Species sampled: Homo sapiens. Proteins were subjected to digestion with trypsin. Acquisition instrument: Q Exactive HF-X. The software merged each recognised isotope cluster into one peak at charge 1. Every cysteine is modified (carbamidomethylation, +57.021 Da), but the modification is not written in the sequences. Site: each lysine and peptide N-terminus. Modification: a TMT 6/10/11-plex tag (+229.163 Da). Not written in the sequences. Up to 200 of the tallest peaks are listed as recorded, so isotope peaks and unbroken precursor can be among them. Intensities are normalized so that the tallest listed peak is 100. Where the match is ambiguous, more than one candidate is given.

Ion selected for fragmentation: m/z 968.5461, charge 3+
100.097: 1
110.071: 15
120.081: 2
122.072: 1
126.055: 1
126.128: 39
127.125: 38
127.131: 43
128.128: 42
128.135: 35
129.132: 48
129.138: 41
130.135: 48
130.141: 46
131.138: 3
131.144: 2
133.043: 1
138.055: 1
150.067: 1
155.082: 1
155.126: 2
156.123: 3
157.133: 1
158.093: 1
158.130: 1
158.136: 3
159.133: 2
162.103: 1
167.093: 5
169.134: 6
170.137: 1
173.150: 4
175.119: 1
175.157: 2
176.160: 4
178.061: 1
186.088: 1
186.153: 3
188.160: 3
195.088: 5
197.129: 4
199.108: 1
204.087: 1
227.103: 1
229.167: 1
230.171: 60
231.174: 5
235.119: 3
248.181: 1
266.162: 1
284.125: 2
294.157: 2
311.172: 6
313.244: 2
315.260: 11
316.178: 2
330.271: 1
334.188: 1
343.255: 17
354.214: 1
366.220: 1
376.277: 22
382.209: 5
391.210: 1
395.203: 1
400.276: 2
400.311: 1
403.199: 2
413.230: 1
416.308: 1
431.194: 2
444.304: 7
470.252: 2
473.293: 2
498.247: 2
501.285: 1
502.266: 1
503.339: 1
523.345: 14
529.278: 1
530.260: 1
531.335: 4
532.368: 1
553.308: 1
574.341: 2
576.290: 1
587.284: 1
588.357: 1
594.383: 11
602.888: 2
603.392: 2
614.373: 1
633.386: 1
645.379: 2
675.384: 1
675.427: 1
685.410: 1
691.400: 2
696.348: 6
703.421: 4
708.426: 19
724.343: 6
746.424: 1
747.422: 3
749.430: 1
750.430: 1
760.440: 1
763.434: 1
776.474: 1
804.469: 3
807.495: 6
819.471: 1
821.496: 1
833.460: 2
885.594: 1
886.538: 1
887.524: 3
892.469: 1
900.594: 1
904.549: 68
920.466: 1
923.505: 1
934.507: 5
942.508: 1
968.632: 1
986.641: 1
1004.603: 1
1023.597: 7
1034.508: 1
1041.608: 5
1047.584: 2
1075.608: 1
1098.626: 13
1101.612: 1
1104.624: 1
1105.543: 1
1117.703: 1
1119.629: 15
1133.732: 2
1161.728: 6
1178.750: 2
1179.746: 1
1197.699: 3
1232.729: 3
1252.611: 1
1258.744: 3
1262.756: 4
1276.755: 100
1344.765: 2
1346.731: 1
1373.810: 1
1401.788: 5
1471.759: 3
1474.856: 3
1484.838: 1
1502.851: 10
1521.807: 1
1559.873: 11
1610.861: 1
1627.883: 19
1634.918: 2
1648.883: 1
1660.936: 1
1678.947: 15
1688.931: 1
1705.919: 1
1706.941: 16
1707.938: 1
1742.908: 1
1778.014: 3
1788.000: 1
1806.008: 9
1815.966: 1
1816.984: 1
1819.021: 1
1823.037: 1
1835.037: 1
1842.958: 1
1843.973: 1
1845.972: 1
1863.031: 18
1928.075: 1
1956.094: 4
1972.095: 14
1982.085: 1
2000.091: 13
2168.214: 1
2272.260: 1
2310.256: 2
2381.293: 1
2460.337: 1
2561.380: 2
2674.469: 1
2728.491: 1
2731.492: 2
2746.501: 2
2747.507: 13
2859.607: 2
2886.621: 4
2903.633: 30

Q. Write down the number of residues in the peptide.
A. 21 residues.

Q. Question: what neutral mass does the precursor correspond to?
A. 2902.616 Da, from (m/z − 1.00728) × 3.

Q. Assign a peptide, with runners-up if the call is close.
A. LTSTATKDPEGFVGHPVNAFK
ID confidence: 99%

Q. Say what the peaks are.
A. 376.277 y1, 523.345 y2, 594.383 y3, 708.426 y4, 807.495 y5, 904.549 y6, 1041.608 y7, 1098.626 y8, 1197.699 y9, 1344.765 y10, 1401.788 y11, 1627.883 y13, 1742.908 y14, 2272.260 y17, 2460.337 y19, 2561.380 y20, 343.255 b1, 444.304 b2, 531.335 b3, 703.421 b5, 804.469 b6, 1161.728 b7, 1276.755 b8, 1373.810 b9, 1502.851 b10, 1559.873 b11, 1706.941 b12, 1806.008 b13, 1863.031 b14, 2000.091 b15, 2310.256 b18, 2381.293 b19, 691.400 y4-NH3, 887.524 y6-NH3, 1610.861 y13-NH3, 614.373 b4-H2O, 685.410 b5-H2O, 1258.744 b8-H2O, 1484.838 b10-H2O, 1688.931 b12-H2O, 1788.000 b13-H2O, 923.505 b14-NH3++, 1982.085 b15-H2O, 315.260 a1, 416.308 a2, 503.339 a3, 675.427 a5, 776.474 a6, 1133.732 a7, 1474.856 a10, 1678.947 a12, 1778.014 a13, 1835.037 a14, 1972.095 a15, 2903.633 parent, 158.093 int NA-CO, 167.093 int GH-CO, 169.134 int PV-CO, 186.088 int NA, 195.088 int GH, 197.129 int PV, 199.108 int PE-CO, 227.103 int PE, 235.119 int HP, 284.125 int PEG, 294.157 int VGH, 311.172 int PVN, 334.188 int HPV, 382.209 int PVNA, 391.210 int VGHP, 431.194 int PEGF, 473.293 int KD, 529.278 int PVNAF, 530.260 int PEGFV, 574.341 int TKD, 587.284 int PEGFVG, 645.379 int ATKD, 110.071 immonium H, 120.081 immonium F, 230.171 whole tag, 126.128 tag reporter, 127.125 tag reporter, 127.131 tag reporter, 128.128 tag reporter, 128.135 tag reporter, 129.132 tag reporter, 129.138 tag reporter, 130.135 tag reporter, 130.141 tag reporter, 131.138 tag reporter, 131.144 tag reporter, 170.137 int PV-CO iso1, 231.174 whole tag iso1, 1707.938 b12 iso1

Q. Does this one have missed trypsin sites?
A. Cleavage did not occur after K7; the total is 1.

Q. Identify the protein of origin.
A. Prolyl 4-hydroxylase subunit alpha-1 (P4HA1, P13674), residues 66 to 86.